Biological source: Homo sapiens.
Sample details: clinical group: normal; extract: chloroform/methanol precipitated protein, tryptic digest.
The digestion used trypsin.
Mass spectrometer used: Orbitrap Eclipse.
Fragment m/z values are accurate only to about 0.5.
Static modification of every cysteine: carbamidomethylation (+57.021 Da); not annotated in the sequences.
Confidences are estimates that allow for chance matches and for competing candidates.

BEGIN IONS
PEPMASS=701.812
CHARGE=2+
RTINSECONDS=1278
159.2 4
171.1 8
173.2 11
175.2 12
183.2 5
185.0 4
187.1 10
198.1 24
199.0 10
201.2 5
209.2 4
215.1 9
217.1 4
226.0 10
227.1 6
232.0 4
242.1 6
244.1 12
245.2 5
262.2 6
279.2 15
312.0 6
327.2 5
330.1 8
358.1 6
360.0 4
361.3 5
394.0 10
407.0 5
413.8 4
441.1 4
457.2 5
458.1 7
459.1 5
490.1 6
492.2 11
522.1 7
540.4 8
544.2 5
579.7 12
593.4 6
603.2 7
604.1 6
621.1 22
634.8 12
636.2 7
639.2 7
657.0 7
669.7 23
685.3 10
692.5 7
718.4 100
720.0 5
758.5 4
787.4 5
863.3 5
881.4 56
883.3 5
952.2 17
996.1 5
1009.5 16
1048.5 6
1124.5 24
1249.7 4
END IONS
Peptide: MM(ox)DKYPEMVSR (75%); alternatively M(ox)MDKYPEMVSR (20%)
The peaks do not settle the modification site.
From protein: Mast cell carboxypeptidase A (CPA3, P15088)
Residues: 132-142
Protein's organism: Homo sapiens
Peaks accounted for, assuming the first: y1 = 175.2 | y2 = 262.2 | y3 = 361.3 | y4 = 492.2 | y5 = 621.1 | y6 = 718.4 | y7 = 881.4 | y8 = 1009.5 | y9 = 1124.5 | y10++ = 636.2 | b2 = 279.2 | b3 = 394.0 | b4 = 522.1 | b5 = 685.3 | y2-H2O = 244.1 | y5-H2O = 603.2 | y7-H2O = 863.3 | a7 = 883.3